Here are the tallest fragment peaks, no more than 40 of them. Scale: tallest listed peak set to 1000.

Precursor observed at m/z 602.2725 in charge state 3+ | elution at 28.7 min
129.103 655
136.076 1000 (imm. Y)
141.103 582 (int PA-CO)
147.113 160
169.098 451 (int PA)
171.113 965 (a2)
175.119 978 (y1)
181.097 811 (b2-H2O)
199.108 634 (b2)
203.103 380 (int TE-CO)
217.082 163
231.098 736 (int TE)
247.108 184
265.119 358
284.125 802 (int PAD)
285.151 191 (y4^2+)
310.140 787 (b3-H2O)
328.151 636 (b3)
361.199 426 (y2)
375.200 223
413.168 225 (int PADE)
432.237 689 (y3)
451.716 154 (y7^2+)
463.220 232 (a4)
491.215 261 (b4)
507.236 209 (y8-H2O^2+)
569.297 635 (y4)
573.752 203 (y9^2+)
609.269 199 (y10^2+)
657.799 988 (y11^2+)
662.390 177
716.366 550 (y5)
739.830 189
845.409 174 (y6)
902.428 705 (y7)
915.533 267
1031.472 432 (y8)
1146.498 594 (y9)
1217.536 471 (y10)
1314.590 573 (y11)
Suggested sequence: PTEYPADEGEFHAWR
How sure: 99%
Modified residues: none | Theoretical neutral mass: 1803.7853 Da | Precursor mass error: +5.8 ppm | Intensity explained: 88% | From protein: Apolipophorins (Q9U943) | Location: 2889-2903

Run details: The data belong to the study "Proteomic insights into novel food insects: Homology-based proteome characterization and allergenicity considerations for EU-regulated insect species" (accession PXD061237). Conditions of this sample: material: dried whole insect powder. The digesting enzyme was trypsin. Recorded on Q Exactive HF.